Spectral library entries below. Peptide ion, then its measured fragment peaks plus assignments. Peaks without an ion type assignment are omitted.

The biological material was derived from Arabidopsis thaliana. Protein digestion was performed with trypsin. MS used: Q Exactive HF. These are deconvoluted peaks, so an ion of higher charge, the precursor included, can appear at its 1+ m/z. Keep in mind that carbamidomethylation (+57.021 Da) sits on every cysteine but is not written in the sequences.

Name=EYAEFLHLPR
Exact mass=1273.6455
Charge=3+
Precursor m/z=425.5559
102.055 [1053] a1
110.072 [986] immonium H
120.081 [2827] immonium F
136.076 [7505] immonium Y
173.093 [1447] int(AE-CO)
175.119 [960] y1
201.087 [2225] int(AE)
207.112 [569] int(YA-CO)
223.154 [187] int(LH-CO)
235.107 [408] int(YA)
249.122 [209] int(EF-CO)
251.151 [734] int(LH)
265.119 [1849] a2
272.172 [3037] y2
275.103 [966] b2-H2O
277.117 [484] int(EF)
346.141 [426] b3-H2O
348.155 [1212] int(AEF)
364.149 [210] b3
385.255 [2727] y3
522.315 [10000] y4
635.397 [4275] y5
782.467 [6108] y6
893.498 [3882] y7-H2O
911.510 [2854] y7
982.547 [7139] y8
Probability correct: 99%

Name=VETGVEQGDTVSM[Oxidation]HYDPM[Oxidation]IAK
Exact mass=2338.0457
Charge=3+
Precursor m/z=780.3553
201.123 [6919] a2
218.150 [1534] y2
229.118 [7993] b2
258.145 [2147] int(TGV)
288.119 [667] int(ETG)
330.165 [1283] b3
331.235 [562] y3
359.191 [773] a4
369.177 [2263] b4-H2O
387.187 [3032] b4
458.260 [1163] a5
468.246 [522] b5-H2O
486.254 [929] b5
511.324 [3123] y5-CH4SO
575.323 [10000] y5
690.342 [920] y6
704.314 [786] y12-NH3++
712.832 [1305] y12++
990.460 [849] y8
1224.540 [986] y10
1532.699 [2566] y14-CH4SO
1539.674 [1114] y13
1596.704 [5942] y14
1707.742 [5508] y15-NH3
1724.762 [4160] y15
1835.790 [3618] y16-H2O
1853.801 [9277] y16
1945.884 [2434] y18-CH4SO
1952.868 [1749] y17
2009.897 [4436] y18
2046.946 [3279] y19-CH4SO
2092.922 [764] y19-H2O
2110.944 [6538] y19
Probability correct: 99%

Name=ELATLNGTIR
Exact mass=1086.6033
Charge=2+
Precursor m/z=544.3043
84.045 [1079] immonium E-H2O
86.097 [9253] immonium L/I
87.056 [1085] immonium N
102.055 [1653] a1
145.097 [1247] int(AT-CO)
157.134 [1482] int(LA-CO)
173.092 [1146] int(AT)
175.119 [3860] y1
185.129 [1102] int(LA)
215.139 [10000] a2
225.123 [1650] b2-H2O
243.134 [3513] b2
288.203 [1477] y2
296.160 [1224] b3-H2O
314.170 [776] b3
397.208 [2922] b4-H2O
414.241 [1017] y8-H2O++
446.272 [2437] y4
560.315 [8159] y5
673.400 [5483] y6
774.447 [5225] y7
845.485 [7998] y8
Probability correct: 90%